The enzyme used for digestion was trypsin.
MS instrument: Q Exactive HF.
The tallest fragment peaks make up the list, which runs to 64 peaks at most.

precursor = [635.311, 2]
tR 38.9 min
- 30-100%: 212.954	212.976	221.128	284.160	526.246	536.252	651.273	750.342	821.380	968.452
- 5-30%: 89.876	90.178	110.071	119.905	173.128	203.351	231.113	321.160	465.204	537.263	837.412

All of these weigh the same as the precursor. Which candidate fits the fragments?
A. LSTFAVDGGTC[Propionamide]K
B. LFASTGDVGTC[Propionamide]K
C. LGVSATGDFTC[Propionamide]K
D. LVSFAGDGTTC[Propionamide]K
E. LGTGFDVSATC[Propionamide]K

A - LSTFAVDGGTC[Propionamide]K. b and y ion matches: 6 for A, 2 for B, 1 for C, 1 for D and 1 for E.

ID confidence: confident
Interpreted peaks: 173.128 = a2 | 284.160 = b3-H2O | 321.160 = y2 | 526.246 = y10-H2O++ | 536.252 = y5 | 651.273 = y6 | 750.342 = y7 | 821.380 = y8 | 968.452 = y9